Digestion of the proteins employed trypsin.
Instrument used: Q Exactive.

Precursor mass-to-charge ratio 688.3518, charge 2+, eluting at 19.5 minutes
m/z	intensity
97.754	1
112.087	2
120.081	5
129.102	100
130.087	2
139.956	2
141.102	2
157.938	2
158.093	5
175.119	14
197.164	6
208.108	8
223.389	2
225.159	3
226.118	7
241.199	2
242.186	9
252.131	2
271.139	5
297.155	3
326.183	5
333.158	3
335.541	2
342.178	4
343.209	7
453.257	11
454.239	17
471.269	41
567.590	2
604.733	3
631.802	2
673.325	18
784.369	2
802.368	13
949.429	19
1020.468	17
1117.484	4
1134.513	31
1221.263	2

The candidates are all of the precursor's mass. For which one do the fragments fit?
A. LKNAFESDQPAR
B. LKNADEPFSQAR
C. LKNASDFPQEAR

A
Matched b and y ions per candidate: 10 for A, 6 for B and 6 for C.

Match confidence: confident, 99%
Annotation: [(112.087, "Imm-R-NH3"), (120.081, "Imm-F"), (158.093, "y1-NH3"), (175.119, "y1"), (225.159, "b2-NH3"), (226.118, "int. QP"), (242.186, "b2"), (297.155, "int. QPA"), (326.183, "y3-NH3"), (333.158, "int. NAF"), (343.209, "y3"), (453.257, "y4-H2O"), (454.239, "y4-NH3"), (471.269, "y4"), (631.802, "y11++"), (673.325, "y6"), (802.368, "y7"), (949.429, "y8"), (1020.468, "y9"), (1117.484, "y10-NH3"), (1134.513, "y10")]